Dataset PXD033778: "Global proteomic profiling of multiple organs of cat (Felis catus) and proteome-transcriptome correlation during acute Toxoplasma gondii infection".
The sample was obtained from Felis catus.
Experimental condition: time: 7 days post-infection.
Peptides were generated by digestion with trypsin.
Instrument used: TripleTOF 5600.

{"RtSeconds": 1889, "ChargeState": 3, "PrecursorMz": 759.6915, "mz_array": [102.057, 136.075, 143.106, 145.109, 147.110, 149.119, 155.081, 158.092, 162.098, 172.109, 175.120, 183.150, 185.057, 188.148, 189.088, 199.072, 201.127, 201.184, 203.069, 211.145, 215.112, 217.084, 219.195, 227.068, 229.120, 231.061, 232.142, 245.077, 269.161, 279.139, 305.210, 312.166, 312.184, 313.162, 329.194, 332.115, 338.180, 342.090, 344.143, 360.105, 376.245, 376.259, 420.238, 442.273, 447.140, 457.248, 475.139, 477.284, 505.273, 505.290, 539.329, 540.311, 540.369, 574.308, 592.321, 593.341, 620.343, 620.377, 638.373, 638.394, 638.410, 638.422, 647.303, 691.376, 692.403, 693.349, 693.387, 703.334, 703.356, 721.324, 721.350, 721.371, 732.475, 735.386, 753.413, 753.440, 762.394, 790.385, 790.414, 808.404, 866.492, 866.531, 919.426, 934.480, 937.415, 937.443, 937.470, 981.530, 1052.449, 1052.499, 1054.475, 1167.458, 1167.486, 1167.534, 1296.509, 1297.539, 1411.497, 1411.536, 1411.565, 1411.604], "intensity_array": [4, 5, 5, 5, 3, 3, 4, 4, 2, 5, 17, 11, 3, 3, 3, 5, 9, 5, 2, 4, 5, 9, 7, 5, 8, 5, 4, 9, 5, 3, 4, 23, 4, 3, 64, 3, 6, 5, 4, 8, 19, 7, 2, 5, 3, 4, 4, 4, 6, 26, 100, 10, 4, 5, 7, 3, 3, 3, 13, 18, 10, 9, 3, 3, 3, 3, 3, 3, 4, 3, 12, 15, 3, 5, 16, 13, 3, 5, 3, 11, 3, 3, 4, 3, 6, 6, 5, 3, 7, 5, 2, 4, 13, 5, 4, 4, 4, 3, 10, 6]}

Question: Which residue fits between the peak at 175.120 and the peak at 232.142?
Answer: Peak-to-peak difference 57.022; matches glycine (G), residue mass 57.021.

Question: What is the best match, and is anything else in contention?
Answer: [+304.2054]-AESESEDDEDLDVPIPGR (confident)

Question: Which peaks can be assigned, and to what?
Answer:
ion	m/z
PG internal	155.08
y1-NH3	158.09
y1	175.12
PI-CO internal	183.15
PI internal	211.15
y2-NH3	215.11
DL internal	229.12
DD internal	231.06
y2	232.14
ED internal	245.08
tag ion	305.21
y3-NH3	312.17
y3	329.19
EDD-H2O internal	342.09
DLD internal	344.14
EDD internal	360.11
b1	376.25
y4	442.27
b2	505.29
y5	539.33
b3-H2O	574.31
b3	592.32
y6	638.39
b4-H2O	703.36
b4	721.37
y7	753.41
b5-H2O	790.39
b5	808.40
b6-H2O	919.43
b6	937.44
y9	981.53
b7	1052.45
b8	1167.49
b10	1411.57

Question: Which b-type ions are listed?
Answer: b1, b2, b3, b4, b5, b6, b7, b8 and b10.

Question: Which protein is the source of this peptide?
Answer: cAMP-dependent protein kinase type II-alpha regulatory subunit (PRKAR2A, A0ABI8AAM4), residues 73 to 90.